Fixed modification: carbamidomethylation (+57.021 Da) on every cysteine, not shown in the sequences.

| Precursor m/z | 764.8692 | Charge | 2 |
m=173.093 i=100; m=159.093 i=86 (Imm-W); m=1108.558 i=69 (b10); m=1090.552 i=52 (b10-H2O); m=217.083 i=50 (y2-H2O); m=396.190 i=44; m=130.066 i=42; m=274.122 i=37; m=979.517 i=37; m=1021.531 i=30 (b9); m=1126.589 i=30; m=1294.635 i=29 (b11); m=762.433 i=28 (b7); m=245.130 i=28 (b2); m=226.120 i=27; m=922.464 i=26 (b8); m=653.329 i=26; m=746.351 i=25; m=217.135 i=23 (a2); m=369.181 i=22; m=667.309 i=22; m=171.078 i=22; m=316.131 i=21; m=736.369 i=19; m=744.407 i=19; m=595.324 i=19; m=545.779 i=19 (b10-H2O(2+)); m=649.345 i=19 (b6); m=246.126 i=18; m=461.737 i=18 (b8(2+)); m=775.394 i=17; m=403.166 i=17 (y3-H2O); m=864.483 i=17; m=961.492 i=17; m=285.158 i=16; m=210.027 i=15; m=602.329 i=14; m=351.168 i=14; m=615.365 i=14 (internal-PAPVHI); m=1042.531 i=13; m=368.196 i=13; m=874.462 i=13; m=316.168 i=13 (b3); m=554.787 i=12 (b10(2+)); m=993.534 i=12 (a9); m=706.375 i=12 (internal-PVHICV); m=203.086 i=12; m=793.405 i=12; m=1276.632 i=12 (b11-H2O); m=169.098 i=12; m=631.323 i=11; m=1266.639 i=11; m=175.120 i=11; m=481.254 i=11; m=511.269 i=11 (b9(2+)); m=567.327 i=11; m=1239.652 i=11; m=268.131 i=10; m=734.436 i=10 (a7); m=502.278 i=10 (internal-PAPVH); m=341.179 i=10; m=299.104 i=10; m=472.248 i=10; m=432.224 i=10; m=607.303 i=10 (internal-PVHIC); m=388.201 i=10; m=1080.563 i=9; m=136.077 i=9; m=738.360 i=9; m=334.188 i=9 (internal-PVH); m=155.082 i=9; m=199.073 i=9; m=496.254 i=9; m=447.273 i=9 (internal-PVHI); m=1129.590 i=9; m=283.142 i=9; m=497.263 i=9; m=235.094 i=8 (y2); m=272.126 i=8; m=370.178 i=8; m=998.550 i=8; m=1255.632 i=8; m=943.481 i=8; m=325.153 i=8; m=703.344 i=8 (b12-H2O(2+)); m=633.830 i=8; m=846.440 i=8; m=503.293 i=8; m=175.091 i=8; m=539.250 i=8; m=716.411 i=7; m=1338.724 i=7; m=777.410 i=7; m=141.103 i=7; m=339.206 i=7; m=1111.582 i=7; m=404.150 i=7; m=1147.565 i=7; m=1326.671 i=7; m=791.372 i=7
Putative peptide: FPAPVHICVSWES (99%)
Calculated monoisotopic mass: 1527.7180 Da | Precursor mass error: +3.8 ppm | Explained intensity: 37% | Specificity: one end was not made by the enzyme | Order taken from the database: F1-P2, P4-H6, E12-S13

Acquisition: The sample derives from Homo sapiens. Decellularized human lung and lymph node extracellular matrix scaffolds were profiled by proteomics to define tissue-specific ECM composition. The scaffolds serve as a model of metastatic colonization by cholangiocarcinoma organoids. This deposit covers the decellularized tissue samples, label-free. Proteolysis: trypsin. Tandem mass spectra were obtained on Orbitrap Fusion Lumos by means of HCD fragmentation.